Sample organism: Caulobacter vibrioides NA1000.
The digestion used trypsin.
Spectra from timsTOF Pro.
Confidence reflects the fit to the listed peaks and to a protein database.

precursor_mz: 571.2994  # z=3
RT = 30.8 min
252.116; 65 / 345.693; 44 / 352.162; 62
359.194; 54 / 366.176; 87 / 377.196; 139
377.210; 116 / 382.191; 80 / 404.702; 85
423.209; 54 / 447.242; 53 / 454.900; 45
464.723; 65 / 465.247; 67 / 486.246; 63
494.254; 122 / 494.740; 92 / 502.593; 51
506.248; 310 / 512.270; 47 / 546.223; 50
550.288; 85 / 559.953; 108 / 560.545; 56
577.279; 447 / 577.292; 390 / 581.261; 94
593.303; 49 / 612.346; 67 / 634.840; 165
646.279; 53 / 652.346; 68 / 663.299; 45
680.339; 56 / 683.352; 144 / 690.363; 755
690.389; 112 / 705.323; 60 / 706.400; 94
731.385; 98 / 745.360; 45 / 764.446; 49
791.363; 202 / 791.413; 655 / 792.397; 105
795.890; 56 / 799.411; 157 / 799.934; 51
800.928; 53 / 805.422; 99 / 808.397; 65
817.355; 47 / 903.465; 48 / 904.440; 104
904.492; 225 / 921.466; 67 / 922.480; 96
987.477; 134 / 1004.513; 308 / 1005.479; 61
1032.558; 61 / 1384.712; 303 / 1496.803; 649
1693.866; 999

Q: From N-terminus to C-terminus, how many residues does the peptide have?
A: 15 residues long.

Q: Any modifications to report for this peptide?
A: No, none to report.

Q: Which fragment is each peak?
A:
m/z 377.210: y3
m/z 506.248: y4
m/z 577.279: y5
m/z 690.363: y6
m/z 345.693: y6^2
m/z 791.413: y7
m/z 904.492: y8
m/z 1032.558: y9
m/z 634.840: y11^2
m/z 1496.803: y13
m/z 799.411: y14^2
m/z 581.261: b5
m/z 680.339: b6
m/z 808.397: b7
m/z 404.702: b7^2
m/z 921.466: b8
m/z 359.194: y3-H2O
m/z 683.352: y12-H2O^2
m/z 663.299: b6-NH3
m/z 791.363: b7-NH3
m/z 903.465: b8-H2O
m/z 904.440: b8-NH3
m/z 1004.513: b9-H2O
m/z 352.162: int DHV
m/z 366.176: int IDH
m/z 465.247: int IDHV

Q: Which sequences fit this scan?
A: NTIDHVQITIAETEK (99%)